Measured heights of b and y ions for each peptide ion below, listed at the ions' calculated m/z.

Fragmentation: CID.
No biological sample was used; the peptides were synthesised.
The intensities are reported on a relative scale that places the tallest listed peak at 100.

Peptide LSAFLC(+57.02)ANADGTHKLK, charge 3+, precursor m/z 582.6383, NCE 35
201.123/4% b2; 260.197/1% y2; 263.179/1% y4²⁺; 272.160/1% b3; 342.214/1% y6²⁺
388.292/1% y3; 399.727/1% y7²⁺; 419.229/2% b4; 435.246/1% y8²⁺; 492.267/3% y9²⁺
525.351/1% y4; 527.786/7% y10²⁺; 532.313/4% b5; 607.801/17% y11²⁺; 626.398/1% y5
664.343/33% y12²⁺; 679.812/1% b13²⁺; 683.420/2% y6; 692.344/5% b6; 737.877/40% y13²⁺
743.859/1% b14²⁺; 763.381/1% b7; 773.396/100% y14²⁺; 798.447/1% y7; 816.912/43% y15²⁺
869.484/1% y8; 877.424/1% b8; 948.461/1% b9; 983.527/1% y9; 1054.564/1% y10
1063.488/1% b10; 1214.595/1% y11

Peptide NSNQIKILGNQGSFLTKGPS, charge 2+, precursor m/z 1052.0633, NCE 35
316.125/2% b3; 388.219/17% y4; 444.184/22% b4; 489.267/21% y5; 511.269/1% y10²⁺
541.801/1% b10²⁺; 557.268/32% b5; 568.291/1% y11²⁺; 602.351/12% y6; 634.341/4% b12²⁺
653.344/5% y13²⁺; 685.363/8% b6; 749.419/12% y7; 751.392/2% b14²⁺; 773.933/7% y15²⁺
798.447/52% b7; 807.934/5% b15²⁺; 830.475/6% y16²⁺; 836.451/8% y8; 858.457/13% b16²⁺
893.473/32% y9; 894.504/28% y17²⁺; 911.531/70% b8; 922.505/13% b17²⁺; 951.016/90% b18²⁺
951.526/90% y18²⁺; 968.552/15% b9; 995.042/20% y19²⁺; 999.542/29% b19²⁺; 1021.531/27% y10
1082.595/12% b10; 1135.574/12% y11; 1192.596/100% y12; 1210.654/17% b11; 1267.675/7% b12
1305.680/76% y13; 1354.707/8% b13; 1418.764/44% y14; 1501.776/15% b14; 1546.859/41% y15
1614.860/33% b15; 1659.943/8% y16; 1715.907/15% b16; 1788.001/1% y17; 1844.002/5% b17
1901.024/1% b18; 1902.044/2% y18

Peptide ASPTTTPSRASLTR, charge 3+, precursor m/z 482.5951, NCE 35
159.076/6% b2; 175.119/1% y1; 195.129/1% y3²⁺; 256.129/1% b3; 274.164/1% y5²⁺
276.167/1% y2; 352.214/1% y6²⁺; 357.177/1% b4; 389.251/1% y3; 395.730/1% y7²⁺
444.257/5% y8²⁺; 450.233/3% b9²⁺; 458.225/1% b5; 485.751/1% b10²⁺; 494.780/8% y9²⁺
529.267/1% b11²⁺; 545.304/10% y10²⁺; 547.320/1% y5; 559.272/2% b6; 585.809/1% b12²⁺
595.828/10% y11²⁺; 636.333/2% b13²⁺; 644.354/100% y12²⁺; 687.870/1% y13²⁺; 703.421/1% y6
743.357/1% b8; 790.453/1% y7